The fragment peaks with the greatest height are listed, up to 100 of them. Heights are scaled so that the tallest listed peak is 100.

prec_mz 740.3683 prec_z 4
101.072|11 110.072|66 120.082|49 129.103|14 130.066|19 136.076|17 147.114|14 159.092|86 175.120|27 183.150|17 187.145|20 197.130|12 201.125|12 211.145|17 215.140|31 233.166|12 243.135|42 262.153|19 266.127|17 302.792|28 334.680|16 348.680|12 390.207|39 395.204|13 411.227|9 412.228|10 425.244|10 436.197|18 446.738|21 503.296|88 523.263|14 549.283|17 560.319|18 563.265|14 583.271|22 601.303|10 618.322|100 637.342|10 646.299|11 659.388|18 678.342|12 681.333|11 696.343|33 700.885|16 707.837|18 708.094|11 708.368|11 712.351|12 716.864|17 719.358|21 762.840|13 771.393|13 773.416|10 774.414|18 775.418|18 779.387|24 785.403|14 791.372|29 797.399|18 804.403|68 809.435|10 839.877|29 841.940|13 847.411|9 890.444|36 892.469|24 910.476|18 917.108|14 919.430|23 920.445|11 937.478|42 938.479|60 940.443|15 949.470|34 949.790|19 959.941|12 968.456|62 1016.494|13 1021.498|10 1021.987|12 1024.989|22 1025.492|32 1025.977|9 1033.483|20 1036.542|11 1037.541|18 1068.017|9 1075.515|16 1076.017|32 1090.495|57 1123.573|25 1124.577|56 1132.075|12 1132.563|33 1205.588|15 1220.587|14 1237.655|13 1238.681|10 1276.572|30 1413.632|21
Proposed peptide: LPSNHFLTIGSIHQHWGNDWDLQSR
Match confidence: 99%
PTMs: none
Calculated monoisotopic mass: 2957.4321 Da
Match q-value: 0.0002
Neutral mass: 2957.444 Da
Fragment annotation:
Imm-Q	101.072
Imm-H	110.072
Imm-F	120.082
Imm-W	159.092
y1	175.120
a2	183.150
LT-CO internal	187.145
LT-H2O internal	197.130
SI internal	201.125
b2	211.145
LT internal	215.140
y2	262.153
HQ internal	266.127
b6²⁺	348.680
y3	390.207
GSIH internal	395.204
PSNH internal	436.197
b8-H2O²⁺	446.738
y4	503.296
b5	549.283
y5-NH3	601.303
y5	618.322
b6-H2O	678.342
b6	696.343
y12-NH3²⁺	762.840
b14²⁺	773.416
y6	804.403
b7	809.435
y13²⁺	839.877
b15²⁺	841.940
b8-H2O	892.469
b8	910.476
y7	919.430
y16-NH3²⁺	959.941
y16²⁺	968.456
y17-NH3²⁺	1016.494
y17²⁺	1024.989
y17²⁺ iso1	1025.492
y8	1033.483
y18²⁺	1075.515
y18²⁺ iso1	1076.017
y9	1090.495
y19²⁺	1132.075
y20²⁺	1205.588
y10	1276.572
y11	1413.632

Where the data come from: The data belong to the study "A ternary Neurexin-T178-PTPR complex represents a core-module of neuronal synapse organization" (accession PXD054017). Species listed for the study: Mus musculus and Rattus norvegicus. Digest: trypsin. Peptide fragmentation: HCD.